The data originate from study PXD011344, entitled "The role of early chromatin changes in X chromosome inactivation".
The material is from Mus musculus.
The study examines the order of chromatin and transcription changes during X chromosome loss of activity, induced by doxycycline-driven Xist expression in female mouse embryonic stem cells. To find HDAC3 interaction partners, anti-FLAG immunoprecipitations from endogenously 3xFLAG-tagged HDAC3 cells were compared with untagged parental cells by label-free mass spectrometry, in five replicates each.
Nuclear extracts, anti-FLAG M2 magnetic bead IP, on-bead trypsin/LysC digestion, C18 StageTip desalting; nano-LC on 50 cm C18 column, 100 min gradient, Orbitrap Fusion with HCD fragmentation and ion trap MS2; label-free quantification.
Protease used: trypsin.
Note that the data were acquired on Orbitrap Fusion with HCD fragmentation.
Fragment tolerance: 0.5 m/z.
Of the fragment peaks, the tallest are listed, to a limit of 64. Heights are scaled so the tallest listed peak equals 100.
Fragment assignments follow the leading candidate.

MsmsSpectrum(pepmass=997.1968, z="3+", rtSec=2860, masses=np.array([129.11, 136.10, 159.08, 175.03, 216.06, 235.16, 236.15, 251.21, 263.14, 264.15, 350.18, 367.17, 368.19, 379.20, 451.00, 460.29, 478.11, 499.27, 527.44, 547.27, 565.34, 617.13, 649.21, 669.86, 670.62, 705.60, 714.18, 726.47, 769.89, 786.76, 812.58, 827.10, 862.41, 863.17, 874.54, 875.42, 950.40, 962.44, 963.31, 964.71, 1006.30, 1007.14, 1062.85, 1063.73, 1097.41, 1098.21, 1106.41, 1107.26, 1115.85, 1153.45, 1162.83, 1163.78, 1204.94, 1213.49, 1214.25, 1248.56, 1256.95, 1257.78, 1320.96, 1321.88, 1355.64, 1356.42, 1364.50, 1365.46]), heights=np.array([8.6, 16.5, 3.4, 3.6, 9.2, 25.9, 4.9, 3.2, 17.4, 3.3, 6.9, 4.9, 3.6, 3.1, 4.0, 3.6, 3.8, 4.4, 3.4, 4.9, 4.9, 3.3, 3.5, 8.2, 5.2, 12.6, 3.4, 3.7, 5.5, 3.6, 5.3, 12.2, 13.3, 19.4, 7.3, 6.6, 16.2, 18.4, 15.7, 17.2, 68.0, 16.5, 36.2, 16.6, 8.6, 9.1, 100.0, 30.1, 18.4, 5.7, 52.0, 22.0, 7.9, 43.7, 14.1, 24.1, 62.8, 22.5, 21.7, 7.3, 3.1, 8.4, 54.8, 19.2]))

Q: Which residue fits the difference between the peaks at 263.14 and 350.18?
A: Gap 87.04: serine (S), residue mass 87.03.

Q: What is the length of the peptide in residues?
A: Peptide length = 28 residues.

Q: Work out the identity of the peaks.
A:
- 175.03: y1
- 451.00: y8^2+
- 705.60: y13^2+
- 827.10: y15^2+
- 862.41: y16^2+
- 1006.30: y19^2+
- 1062.85: y20^2+
- 1106.41: y21^2+
- 1162.83: y22^2+
- 1213.49: y23^2+
- 1256.95: y24^2+
- 1320.96: y25^2+
- 1364.50: y26^2+
- 263.14: b2
- 350.18: b3
- 478.11: b4
- 565.34: b5
- 547.27: b5-H2O
- 649.21: b6-NH3
- 1248.56: b12-H2O
- 235.16: a2
- 962.44: y18^2+ or b9-NH3
- 136.10: immonium Y

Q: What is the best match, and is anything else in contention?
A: VYSQSTLSLSTVANEAPNNLGVKRPTSR, very high